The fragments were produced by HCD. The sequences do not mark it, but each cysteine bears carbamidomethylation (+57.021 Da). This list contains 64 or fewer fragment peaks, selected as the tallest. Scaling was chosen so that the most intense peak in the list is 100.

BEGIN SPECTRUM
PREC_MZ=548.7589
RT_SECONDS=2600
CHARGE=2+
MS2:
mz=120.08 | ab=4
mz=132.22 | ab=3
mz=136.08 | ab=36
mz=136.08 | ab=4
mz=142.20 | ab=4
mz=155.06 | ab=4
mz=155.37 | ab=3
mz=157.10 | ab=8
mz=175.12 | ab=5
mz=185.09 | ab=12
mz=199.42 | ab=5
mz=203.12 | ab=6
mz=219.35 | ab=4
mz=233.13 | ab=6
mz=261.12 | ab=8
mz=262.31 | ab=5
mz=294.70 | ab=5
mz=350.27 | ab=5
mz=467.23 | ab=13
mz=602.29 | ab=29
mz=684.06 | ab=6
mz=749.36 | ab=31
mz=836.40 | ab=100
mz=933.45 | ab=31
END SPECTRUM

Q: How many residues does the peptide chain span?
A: Residue count: 8.

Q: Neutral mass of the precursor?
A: The expression (m/z − 1.00728) × 2 evaluates to 1095.503 Da.

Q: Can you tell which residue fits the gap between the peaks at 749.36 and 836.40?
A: The peaks are 87.04 apart, matching serine (S) with residue mass 87.03.

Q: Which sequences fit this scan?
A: {"YPSFTYYR": 0.99}

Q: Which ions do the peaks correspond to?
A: 175.12: y1; 602.29: y4; 749.36: y5; 836.40: y6; 933.45: y7; 467.23: y7++; 261.12: b2; 233.13: a2; 157.10: int. PS-CO; 185.09: int. PS; 120.08: immonium F; 136.08: immonium Y

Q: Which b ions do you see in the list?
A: b2.

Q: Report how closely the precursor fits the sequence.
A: Taking 548.7585 as the calculated m/z, the error equals +0.6 ppm.